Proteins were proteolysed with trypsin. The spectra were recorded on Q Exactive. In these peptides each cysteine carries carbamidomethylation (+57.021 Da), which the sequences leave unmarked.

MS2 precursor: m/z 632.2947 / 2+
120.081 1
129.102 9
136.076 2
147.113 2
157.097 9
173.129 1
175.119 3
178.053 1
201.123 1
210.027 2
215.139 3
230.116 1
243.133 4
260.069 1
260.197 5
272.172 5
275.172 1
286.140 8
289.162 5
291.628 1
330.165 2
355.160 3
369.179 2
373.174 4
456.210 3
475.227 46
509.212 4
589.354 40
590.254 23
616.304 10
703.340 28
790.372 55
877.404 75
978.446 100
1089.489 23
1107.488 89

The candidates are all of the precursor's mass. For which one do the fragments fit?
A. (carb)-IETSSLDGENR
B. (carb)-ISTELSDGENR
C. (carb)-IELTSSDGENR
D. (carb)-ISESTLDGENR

A
Series b and y, matched ions: 11 for A, 8 for B, 9 for C and 9 for D.

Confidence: fairly confident
Peak labels:
129.102	a1
157.097	b1
173.129	internal SL-CO
175.119	y1
201.123	internal SL
286.140	b2
289.162	y2
369.179	b3-H2O
373.174	internal SLDG
456.210	b4-H2O
475.227	y4
590.254	y5
703.340	y6
790.372	y7
877.404	y8
978.446	y9
1107.488	y10